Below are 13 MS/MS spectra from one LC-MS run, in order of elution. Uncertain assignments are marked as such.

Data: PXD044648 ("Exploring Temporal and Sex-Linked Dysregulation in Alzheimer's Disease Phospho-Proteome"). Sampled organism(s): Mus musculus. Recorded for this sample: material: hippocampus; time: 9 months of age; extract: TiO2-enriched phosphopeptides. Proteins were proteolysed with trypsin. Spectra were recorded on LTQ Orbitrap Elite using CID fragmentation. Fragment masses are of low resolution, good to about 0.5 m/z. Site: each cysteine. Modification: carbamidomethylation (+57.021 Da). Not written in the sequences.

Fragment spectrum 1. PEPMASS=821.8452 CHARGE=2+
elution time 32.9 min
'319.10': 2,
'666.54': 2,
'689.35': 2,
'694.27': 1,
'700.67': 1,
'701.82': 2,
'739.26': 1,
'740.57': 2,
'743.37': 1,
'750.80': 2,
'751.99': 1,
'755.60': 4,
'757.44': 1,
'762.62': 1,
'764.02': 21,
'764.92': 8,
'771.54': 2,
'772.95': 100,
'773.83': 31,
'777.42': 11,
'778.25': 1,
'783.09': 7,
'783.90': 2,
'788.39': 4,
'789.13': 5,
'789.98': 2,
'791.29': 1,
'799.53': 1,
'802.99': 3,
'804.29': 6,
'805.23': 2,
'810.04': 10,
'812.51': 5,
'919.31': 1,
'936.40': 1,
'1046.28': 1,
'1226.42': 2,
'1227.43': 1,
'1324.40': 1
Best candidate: SGS(ph)REQAGTPASDGSR (0.75); alternatively S(ph)GSREQAGTPASDGSR (0.10); alternatively SGSREQAGT(ph)PASDGSR (0.05)
These differ only in where the modification sits.
Source protein: Junction-mediating and -regulatory protein (Jmy, Q9QXM1)
Location: 56-71
Taxon: Mus musculus
Precursor neutral mass: 1641.676 Da
Explained peaks under the best match: precursor-H3PO4 2+ = 772.95, y3 = 319.10, b13-H3PO4 = 1226.42, b13-H3PO4 iso1 = 1227.43

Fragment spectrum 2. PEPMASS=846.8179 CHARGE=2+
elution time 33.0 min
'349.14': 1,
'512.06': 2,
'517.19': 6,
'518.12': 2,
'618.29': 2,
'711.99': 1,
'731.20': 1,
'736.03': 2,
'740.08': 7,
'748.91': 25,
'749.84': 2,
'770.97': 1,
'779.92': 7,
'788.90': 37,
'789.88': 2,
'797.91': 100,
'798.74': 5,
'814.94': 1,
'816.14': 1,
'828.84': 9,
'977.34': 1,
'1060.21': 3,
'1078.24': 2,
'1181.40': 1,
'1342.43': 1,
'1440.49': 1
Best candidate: HDTSAS(ph)TQS(ph)TPASSR (0.40); alternatively HDTSAST(ph)QS(ph)TPASSR (0.20); alternatively HDTSAS(ph)T(ph)QSTPASSR (0.10); alternatively anything else (0.30)
These differ only in where the modification sits.
Precursor neutral mass: 1691.621 Da
Explained peaks under the best match: precursor-H3PO4 2+ = 797.91, y5 = 517.19, y6 = 618.29, y5 iso1 = 518.12, b9-H3PO4 = 977.34, y13-H3PO4 = 1342.43, y3 = 349.14

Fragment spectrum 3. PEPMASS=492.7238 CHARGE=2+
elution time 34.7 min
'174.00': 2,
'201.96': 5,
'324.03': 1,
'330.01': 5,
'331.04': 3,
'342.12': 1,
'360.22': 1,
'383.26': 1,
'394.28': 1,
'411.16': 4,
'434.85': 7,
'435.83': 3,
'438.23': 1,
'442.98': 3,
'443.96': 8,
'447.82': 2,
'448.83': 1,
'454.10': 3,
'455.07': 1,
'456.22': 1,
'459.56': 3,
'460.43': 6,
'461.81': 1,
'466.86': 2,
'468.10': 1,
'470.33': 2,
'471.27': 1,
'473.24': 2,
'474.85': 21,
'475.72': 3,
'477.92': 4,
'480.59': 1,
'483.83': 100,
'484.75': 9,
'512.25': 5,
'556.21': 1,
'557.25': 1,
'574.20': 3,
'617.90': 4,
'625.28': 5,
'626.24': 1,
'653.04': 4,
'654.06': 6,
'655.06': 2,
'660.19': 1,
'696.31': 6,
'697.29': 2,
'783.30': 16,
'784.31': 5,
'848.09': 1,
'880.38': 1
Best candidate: NSSAITS(ph)PK (0.99)
Modifications: phosphorylation on S7
Precursor error: +0.6 ppm
Share of listed intensity explained: 58%
Source protein: Calcium/calmodulin-dependent protein kinase type II subunit beta (Camk2b, P28652)
Location: 361-369
Taxon: Mus musculus
Precursor neutral mass: 983.433 Da
Residues the ladder does not order: N1-S2, S7-K9
Explained peaks: precursor-H2O 2+ = 483.83, y7 = 783.30, precursor-H3PO4 2+ = 443.96, y6 = 696.31, b2 = 201.96, y5 = 625.28, y7 iso1 = 784.31, y4 = 512.25, y3 = 411.16, b6 = 574.20, b5 = 473.24, y6 iso1 = 697.29, y5 iso1 = 626.24

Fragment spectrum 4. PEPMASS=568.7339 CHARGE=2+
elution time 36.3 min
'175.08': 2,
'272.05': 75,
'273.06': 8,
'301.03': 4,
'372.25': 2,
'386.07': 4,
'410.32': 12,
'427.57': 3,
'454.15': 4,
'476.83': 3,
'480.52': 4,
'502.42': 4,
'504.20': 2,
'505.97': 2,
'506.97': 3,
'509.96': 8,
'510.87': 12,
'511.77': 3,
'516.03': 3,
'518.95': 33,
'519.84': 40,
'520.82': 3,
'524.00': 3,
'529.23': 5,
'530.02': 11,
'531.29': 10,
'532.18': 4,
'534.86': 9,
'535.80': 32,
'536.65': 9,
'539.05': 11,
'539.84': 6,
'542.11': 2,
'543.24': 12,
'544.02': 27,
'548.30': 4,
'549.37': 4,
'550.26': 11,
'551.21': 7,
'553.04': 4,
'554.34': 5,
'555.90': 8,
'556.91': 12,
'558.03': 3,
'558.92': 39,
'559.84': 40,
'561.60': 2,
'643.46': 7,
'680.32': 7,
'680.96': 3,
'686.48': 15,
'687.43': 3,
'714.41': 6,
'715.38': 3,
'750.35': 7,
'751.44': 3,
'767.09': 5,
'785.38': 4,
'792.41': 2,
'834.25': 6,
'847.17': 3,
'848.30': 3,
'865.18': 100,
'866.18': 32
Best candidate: SPS(ph)PTAEDPR (0.80); alternatively S(ph)PSPTAEDPR (0.15)
These differ only in where the modification sits.
Source protein: Metastasis-associated protein MTA3 (Mta3, Q924K8)
Location: 425-434
Taxon: Mus musculus
Precursor neutral mass: 1135.453 Da
Explained peaks under the best match: b8 = 865.18, y2 = 272.05, precursor-H3PO4 2+ = 519.84, precursor-H2O 2+ = 559.84, b8 iso1 = 866.18, b5 = 550.26, b7 = 750.35, y7 = 785.38, b8-H2O = 847.17, b7 iso1 = 751.44, y1 = 175.08

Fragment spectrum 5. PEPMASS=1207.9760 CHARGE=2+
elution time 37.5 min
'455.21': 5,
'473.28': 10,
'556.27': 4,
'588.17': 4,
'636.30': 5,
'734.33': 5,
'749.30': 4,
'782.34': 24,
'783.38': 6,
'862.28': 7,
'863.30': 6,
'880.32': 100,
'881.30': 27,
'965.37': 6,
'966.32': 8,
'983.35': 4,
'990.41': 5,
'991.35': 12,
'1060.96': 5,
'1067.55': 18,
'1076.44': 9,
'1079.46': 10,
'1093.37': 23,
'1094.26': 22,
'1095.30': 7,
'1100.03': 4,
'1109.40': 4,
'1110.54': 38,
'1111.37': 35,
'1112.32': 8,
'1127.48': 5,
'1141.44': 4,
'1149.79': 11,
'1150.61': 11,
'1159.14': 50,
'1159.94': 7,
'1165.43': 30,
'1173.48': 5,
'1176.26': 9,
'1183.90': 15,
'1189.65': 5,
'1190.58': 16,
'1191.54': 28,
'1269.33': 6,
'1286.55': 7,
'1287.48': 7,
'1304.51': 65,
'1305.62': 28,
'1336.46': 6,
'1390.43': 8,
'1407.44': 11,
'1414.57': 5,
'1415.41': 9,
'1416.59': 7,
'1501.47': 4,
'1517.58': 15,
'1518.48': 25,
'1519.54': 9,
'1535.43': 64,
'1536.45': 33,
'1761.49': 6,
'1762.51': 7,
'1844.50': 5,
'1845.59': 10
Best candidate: SEM(ox)CENSEQPQAQPET(ph)PTQK (0.90); alternatively SEM(ox)CENSEQPQAQPETPT(ph)QK (0.05)
These differ only in where the modification sits.
Modifications: oxidation on M3 and phosphorylation on T16
Precursor error: -1.2 ppm
Share of listed intensity explained: 63%
Source protein: Reticulon-3 (Rtn3, Q9ES97)
Location: 509-528
Taxon: Mus musculus
Precursor neutral mass: 2413.937 Da
Residues the ladder does not order: S1-E2, M3-E8, P10-Q11, P14-E15, P17-K20
Explained peaks under the best match: y7 = 880.32, y11 = 1304.51, b13 = 1535.43, precursor-H3PO4 2+ = 1159.14, b13 iso1 = 1536.45, y11 iso1 = 1305.62, y7 iso1 = 881.30, b13-NH3 = 1518.48, y7-H3PO4 = 782.34, b9-H2O = 1093.37, b13-H2O = 1517.58, y8-NH3 = 991.35, b12 = 1407.44, y4 = 473.28, y9 = 1079.46, b13-NH3 iso1 = 1519.54, b8-NH3 = 966.32, b12-NH3 = 1390.43, y11-H2O = 1286.55, b15 iso1 = 1762.51, y7-H2O = 862.28, b8-H2O = 965.37, b11 = 1336.46, b15 = 1761.49, y12-H2O = 1414.57, y5-H2O = 636.30, y4-H2O = 455.21, y8-H2O = 990.41, y5-H3PO4 = 556.27, y10-H3PO4 = 1109.40, b8 = 983.35, b6-H2O = 749.30, y18 2+ = 1100.03

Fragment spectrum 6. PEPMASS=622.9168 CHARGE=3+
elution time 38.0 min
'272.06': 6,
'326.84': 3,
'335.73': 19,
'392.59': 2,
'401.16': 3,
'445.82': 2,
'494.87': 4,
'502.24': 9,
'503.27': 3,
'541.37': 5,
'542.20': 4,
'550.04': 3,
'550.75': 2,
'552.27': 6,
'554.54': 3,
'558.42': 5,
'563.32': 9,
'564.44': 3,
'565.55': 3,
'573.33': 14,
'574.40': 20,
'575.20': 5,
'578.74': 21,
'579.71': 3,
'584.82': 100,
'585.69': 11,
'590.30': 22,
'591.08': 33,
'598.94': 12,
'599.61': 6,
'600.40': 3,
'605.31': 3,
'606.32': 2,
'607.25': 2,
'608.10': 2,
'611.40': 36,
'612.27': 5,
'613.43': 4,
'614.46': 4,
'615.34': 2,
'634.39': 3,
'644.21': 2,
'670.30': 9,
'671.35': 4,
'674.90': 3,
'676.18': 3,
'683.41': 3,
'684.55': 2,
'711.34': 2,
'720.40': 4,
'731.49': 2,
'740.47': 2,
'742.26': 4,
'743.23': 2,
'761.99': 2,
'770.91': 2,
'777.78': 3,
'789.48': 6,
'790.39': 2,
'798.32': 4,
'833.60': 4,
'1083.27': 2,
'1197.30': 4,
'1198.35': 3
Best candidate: DKDSS(ph)EPDENPATEPR (0.60); alternatively DKDS(ph)SEPDENPATEPR (0.35)
These differ only in where the modification sits.
Source protein: Hepatic and glial cell adhesion molecule (Hepacam, Q640R3)
Location: 317-332
Taxon: Mus musculus
Precursor neutral mass: 1865.729 Da
Explained peaks under the best match: y15 3+ = 584.82, y15-H2O 3+ = 578.74, y6 2+ = 335.73, y5 = 573.33, b11-H3PO4 2+ = 598.94, y6 = 670.30, y10 2+ = 563.32, y4 = 502.24, y2 = 272.06, b10 = 1197.30, b6 = 742.26, y6 iso1 = 671.35, b12 2+ = 683.41, b10-H3PO4 2+ = 550.04, b10 iso1 = 1198.35, b12-H3PO4 2+ = 634.39, y4 iso1 = 503.27, y3 = 401.16, b9 = 1083.27, b6-H3PO4 = 644.21, b6 iso1 = 743.23

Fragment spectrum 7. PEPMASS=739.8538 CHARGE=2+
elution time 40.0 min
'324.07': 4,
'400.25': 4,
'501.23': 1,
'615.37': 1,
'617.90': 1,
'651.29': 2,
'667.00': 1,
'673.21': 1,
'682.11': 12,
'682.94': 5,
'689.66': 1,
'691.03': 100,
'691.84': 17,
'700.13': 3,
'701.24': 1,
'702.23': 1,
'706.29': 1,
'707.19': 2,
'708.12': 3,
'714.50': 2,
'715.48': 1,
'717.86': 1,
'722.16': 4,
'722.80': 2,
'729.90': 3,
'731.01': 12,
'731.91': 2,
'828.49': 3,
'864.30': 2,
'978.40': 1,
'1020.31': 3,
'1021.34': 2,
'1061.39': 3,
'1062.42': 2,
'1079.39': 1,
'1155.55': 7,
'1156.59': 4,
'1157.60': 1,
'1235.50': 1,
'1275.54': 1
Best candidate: RS(ph)PTENVNTPVGK (0.98)
Modifications: phosphorylation on S2
Precursor error: +0.3 ppm
Share of listed intensity explained: 64%
Source protein: MAP kinase-activating death domain protein (Madd, Q80U28)
Location: 1057-1069
Taxon: Mus musculus
Precursor neutral mass: 1477.693 Da
Residues the ladder does not order: R1-S2, P3-E5, N6-V7, P10-V11, G12-K13
Explained peaks: precursor-H3PO4 2+ = 691.03, precursor-H2O 2+ = 731.01, y11 = 1155.55, y11 iso1 = 1156.59, b2 = 324.07, y4 = 400.25, y8 = 828.49, b9-H2O = 1061.39, b7 = 864.30, b11 = 1275.54, b8 = 978.40, b9 = 1079.39

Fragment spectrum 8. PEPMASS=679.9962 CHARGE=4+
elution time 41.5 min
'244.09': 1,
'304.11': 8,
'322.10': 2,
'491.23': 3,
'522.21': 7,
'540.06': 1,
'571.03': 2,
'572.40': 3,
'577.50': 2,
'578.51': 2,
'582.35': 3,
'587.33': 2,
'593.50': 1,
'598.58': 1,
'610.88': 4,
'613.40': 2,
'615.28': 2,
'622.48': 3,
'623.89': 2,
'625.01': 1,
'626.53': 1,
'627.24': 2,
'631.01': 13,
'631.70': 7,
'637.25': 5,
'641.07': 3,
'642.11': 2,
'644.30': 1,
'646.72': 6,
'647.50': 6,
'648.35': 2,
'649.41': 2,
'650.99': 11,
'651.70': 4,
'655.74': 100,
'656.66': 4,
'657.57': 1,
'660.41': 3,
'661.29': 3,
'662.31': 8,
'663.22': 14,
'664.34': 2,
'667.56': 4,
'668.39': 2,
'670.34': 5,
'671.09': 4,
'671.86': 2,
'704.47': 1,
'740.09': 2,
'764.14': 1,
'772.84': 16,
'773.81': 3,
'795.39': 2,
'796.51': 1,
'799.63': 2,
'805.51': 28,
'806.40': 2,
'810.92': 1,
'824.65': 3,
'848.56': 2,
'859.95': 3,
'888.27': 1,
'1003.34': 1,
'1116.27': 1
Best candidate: (pyro)-QLDHES(ph)DDADREDEERS(ph)QDER (0.90)
Modifications: cyclisation to pyroglutamate on the N-terminus, phosphorylation on S6 and phosphorylation on S17
Precursor error: -0.1 ppm
Share of listed intensity explained: 46%
Source protein: DmX-like protein 2 (Dmxl2, Q8BPN8)
Location: 418-438
Taxon: Mus musculus
Precursor neutral mass: 2715.956 Da
Residues the ladder does not order: Q1-E12, D13-E14, E15-D19, E20-R21
Explained peaks: precursor-H3PO4 4+ = 655.74, b19 3+ = 805.51, b19-H3PO4 3+ = 772.84, y2 = 304.11, b14 2+ = 859.95, y9 2+ = 622.48

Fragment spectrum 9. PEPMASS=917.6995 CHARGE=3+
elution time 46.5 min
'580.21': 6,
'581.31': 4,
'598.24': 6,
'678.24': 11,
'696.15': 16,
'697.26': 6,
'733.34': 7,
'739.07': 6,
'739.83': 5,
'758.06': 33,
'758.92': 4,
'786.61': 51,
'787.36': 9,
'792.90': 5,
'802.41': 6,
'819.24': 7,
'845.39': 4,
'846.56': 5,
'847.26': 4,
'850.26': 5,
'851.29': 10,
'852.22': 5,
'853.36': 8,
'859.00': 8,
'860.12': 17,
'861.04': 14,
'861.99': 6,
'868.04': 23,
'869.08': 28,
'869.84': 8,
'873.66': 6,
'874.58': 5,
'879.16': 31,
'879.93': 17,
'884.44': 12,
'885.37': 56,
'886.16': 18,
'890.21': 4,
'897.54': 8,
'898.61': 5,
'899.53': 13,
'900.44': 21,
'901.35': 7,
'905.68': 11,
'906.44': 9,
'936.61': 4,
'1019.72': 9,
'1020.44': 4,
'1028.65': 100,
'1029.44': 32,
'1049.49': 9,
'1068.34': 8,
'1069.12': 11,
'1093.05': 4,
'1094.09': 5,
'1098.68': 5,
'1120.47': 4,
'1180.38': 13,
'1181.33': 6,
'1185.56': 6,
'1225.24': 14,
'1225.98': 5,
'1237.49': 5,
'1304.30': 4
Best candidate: NST(ph)PSEPDSGQGPPAEEEEGEEEAAK (0.55); alternatively NS(ph)TPSEPDSGQGPPAEEEEGEEEAAK (0.30); alternatively NSTPS(ph)EPDSGQGPPAEEEEGEEEAAK (0.05)
These differ only in where the modification sits.
Source protein: Hepatoma-derived growth factor (Hdgf, P51859)
Location: 198-223
Taxon: Mus musculus
Precursor neutral mass: 2750.077 Da
Explained peaks under the best match: y20 2+ = 1028.65, precursor-H3PO4 3+ = 885.37, y15 2+ = 786.61, y14 2+ = 758.06, y17 2+ = 879.16, b6 = 696.15, b11 = 1180.38, b6-H2O = 678.24, y7 = 733.34, b6 iso1 = 697.26, b6-H3PO4 = 598.24, b11 iso1 = 1181.33, b12 = 1237.49, y21 2+ = 1093.05, y10 = 1120.47, y8-NH3 = 845.39

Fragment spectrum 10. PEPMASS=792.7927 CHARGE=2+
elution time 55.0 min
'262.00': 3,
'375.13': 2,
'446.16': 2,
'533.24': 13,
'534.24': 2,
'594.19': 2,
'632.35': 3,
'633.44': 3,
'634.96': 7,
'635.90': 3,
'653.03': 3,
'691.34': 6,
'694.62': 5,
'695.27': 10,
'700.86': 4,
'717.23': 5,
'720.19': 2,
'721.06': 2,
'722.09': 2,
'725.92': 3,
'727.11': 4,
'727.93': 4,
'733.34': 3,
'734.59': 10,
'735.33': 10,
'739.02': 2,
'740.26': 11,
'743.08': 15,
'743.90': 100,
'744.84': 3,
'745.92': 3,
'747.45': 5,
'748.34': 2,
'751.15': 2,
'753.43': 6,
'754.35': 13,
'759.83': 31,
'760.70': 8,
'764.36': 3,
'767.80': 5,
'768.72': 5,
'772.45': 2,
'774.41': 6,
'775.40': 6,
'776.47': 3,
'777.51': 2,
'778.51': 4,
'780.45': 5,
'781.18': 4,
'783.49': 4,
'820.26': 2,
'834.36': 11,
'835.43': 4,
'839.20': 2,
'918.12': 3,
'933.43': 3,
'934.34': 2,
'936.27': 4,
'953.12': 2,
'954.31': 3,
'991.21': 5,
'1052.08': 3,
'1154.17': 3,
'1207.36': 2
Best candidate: S(ph)SDS(ph)DVSDVSAISR (0.40); alternatively S(ph)S(ph)DSDVSDVSAISR (0.30); alternatively SS(ph)DS(ph)DVSDVSAISR (0.25)
These differ only in where the modification sits.
Source protein: Regulating synaptic membrane exocytosis protein 1 (Rims1, Q99NE5)
Location: 1110-1123
Taxon: Mus musculus
Precursor neutral mass: 1583.571 Da
Explained peaks under the best match: precursor-H3PO4 2+ = 743.90, y5 = 533.24, y8 = 834.36, b7-H3PO4 = 740.26, y7 = 747.45, y8 iso1 = 835.43, b6-H3PO4 = 653.03, b9-H3PO4 = 954.31, y2 = 262.00, y9 = 933.43, y6 = 632.35, y5 iso1 = 534.24, y7 iso1 = 748.34, y4 = 446.16, b6 = 751.15, y3 = 375.13, y9 iso1 = 934.34, b7-H2O = 820.26, b8 = 953.12

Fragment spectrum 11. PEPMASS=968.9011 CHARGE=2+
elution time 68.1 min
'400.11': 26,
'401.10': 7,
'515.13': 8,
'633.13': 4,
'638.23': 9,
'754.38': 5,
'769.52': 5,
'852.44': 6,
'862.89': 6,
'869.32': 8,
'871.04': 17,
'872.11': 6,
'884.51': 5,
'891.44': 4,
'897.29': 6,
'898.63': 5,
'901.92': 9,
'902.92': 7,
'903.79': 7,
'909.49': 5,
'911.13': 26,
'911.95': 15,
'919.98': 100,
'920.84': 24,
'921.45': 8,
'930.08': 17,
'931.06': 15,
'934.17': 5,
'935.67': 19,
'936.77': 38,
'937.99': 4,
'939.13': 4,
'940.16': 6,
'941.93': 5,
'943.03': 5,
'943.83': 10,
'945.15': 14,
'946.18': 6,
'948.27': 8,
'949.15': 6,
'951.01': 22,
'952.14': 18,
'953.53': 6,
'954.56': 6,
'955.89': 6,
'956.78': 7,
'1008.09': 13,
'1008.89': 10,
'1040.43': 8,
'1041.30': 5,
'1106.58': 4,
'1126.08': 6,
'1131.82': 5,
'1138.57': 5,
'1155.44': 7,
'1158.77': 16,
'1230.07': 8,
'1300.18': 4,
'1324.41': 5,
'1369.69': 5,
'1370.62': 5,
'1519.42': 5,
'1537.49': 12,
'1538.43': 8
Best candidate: S(ph)SLAETLDSTGS(ph)LDPQR (0.50); alternatively SS(ph)LAETLDSTGS(ph)LDPQR (0.25); alternatively SSLAET(ph)LDSTGS(ph)LDPQR (0.05); alternatively anything else (0.20)
These differ only in where the modification sits.
Source protein: Solute carrier family 23 member 2 (Slc23a2, Q9EPR4)
Location: 70-86
Taxon: Mus musculus
Precursor neutral mass: 1935.788 Da
Explained peaks under the best match: precursor-H3PO4 2+ = 919.98, y3 = 400.11, b14 = 1537.49, y9 = 1040.43, b14 iso1 = 1538.43, y4 = 515.13, a8 = 869.32, y3 iso1 = 401.10, y10 = 1155.44, y8 = 953.53, y7 = 852.44, b8 = 897.29, y12 = 1369.69, b13-H3PO4 = 1324.41, y12 iso1 = 1370.62, b14-H2O = 1519.42, y9 iso1 = 1041.30

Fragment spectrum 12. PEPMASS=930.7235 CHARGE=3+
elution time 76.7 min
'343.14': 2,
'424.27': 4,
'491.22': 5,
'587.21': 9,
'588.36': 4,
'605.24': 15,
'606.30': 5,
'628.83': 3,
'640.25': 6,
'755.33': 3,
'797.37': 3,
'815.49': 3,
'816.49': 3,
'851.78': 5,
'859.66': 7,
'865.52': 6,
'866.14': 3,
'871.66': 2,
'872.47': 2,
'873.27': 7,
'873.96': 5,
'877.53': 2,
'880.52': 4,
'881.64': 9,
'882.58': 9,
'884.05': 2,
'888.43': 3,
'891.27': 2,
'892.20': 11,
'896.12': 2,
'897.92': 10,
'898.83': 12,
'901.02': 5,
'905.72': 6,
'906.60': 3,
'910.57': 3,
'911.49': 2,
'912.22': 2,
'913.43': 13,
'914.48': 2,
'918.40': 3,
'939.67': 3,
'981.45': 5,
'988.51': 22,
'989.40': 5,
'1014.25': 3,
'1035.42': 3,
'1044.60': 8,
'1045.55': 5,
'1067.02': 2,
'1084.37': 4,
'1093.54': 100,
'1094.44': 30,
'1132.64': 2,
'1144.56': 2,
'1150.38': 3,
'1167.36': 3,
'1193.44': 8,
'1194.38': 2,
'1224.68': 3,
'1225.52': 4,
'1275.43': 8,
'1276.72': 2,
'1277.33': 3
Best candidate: GAIYSIPISEDGGGGS(ph)ST(ph)PEDPAEAPR (0.25); alternatively GAIYSIPISEDGGGGS(ph)S(ph)TPEDPAEAPR (0.15); alternatively GAIYSIPIS(ph)EDGGGGSST(ph)PEDPAEAPR (0.15); alternatively GAIYSIPISEDGGGGSS(ph)T(ph)PEDPAEAPR (0.15); alternatively anything else (0.30)
These differ only in where the modification sits.
Precursor neutral mass: 2789.149 Da
Explained peaks under the best match: y21 2+ = 1093.54, y19 2+ = 988.51, b6 = 605.24, precursor-H3PO4 3+ = 897.92, b6-H2O = 587.21, y24 2+ = 1275.43, y23 2+ = 1193.44, y6 = 640.25, y9 = 981.45, b6 iso1 = 606.30, b6-H2O iso1 = 588.36, b8-H2O = 797.37, y7 = 755.33, b8 = 815.49, y3 = 343.14

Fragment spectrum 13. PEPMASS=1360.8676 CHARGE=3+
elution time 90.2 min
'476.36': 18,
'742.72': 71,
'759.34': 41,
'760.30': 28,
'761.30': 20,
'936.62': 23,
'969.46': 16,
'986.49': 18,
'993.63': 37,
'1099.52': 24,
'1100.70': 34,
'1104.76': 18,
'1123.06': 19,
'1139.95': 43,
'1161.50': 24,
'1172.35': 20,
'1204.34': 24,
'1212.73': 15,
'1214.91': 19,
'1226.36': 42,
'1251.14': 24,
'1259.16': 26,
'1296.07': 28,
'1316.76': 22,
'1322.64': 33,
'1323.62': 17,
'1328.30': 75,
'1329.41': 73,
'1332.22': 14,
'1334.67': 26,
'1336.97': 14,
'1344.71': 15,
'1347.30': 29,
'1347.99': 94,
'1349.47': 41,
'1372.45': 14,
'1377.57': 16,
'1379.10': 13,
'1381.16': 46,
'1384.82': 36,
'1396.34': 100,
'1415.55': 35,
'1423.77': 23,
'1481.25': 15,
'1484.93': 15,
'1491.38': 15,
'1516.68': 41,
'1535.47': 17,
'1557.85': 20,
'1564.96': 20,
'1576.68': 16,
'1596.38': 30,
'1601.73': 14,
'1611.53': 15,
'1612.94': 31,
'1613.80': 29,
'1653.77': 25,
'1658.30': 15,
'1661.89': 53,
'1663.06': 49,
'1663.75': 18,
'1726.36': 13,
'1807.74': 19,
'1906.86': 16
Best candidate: DETEYEYS(ph)GS(ph)EEEEEENDSGEPSSILNLPGESTLR (0.25); alternatively DET(ph)EYEYS(ph)GSEEEEEENDSGEPSSILNLPGESTLR (0.10); alternatively DET(ph)EYEYSGS(ph)EEEEEENDSGEPSSILNLPGESTLR (0.10); alternatively DETEYEY(ph)S(ph)GSEEEEEENDSGEPSSILNLPGESTLR (0.05); alternatively anything else (0.50)
These differ only in where the modification sits.
Precursor neutral mass: 4079.581 Da
Explained peaks under the best match: b22 2+ = 1347.99, precursor-H3PO4 3+ = 1328.30, y14 2+ = 742.72, b28 2+ = 1661.89, y7 = 759.34, y19 2+ = 993.63, y15 = 1612.94, y15 iso1 = 1613.80, y10 = 1099.52, y18 2+ = 936.62, y9 = 986.49, y4 = 476.36, y9-NH3 = 969.46, b25 2+ = 1491.38, y11 = 1212.73